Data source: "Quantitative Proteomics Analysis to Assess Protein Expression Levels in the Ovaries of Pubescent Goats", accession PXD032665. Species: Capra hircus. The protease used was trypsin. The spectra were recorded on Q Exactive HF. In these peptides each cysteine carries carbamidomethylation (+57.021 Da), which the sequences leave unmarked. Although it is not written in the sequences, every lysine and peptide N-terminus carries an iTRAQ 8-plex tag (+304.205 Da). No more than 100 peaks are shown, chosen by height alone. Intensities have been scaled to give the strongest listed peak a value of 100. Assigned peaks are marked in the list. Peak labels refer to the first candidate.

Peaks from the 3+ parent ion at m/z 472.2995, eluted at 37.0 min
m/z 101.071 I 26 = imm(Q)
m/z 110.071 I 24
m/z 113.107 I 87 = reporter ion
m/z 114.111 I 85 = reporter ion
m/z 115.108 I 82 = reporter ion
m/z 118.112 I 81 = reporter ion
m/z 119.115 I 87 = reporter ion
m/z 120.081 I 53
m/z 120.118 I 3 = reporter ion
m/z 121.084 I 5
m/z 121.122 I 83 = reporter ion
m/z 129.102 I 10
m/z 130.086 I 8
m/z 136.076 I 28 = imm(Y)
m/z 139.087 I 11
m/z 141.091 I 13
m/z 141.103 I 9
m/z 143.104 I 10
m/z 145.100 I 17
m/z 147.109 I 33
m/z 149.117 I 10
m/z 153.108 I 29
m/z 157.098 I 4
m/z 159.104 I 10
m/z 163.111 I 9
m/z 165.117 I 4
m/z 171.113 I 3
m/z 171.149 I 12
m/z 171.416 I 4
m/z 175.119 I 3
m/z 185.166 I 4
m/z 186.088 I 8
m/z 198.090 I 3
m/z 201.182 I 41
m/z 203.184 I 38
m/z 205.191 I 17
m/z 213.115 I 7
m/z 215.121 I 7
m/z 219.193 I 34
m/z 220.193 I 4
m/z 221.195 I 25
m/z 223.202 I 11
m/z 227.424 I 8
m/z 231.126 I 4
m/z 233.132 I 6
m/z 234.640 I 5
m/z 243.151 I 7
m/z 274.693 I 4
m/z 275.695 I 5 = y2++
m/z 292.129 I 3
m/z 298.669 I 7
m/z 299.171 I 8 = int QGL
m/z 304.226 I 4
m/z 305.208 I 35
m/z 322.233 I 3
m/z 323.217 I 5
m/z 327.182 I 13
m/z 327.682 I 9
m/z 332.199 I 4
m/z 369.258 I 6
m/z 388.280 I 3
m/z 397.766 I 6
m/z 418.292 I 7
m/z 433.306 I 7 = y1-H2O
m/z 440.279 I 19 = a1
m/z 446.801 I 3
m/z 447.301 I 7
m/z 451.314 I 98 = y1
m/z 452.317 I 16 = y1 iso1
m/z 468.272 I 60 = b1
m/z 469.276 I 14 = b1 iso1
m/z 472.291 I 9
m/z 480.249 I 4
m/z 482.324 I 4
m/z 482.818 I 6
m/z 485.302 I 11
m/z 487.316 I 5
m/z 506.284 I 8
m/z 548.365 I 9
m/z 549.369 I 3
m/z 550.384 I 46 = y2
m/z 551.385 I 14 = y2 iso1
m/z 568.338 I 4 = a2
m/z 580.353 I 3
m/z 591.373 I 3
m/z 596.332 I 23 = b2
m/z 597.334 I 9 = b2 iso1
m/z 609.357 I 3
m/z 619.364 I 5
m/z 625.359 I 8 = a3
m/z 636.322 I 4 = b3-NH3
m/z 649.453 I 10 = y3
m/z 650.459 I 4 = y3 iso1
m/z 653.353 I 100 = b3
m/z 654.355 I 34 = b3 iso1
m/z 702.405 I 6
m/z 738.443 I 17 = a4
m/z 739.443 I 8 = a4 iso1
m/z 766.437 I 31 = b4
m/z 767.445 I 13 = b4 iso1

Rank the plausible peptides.
YQGLVVK
Confidence: 0.99
Lower-ranked matches: none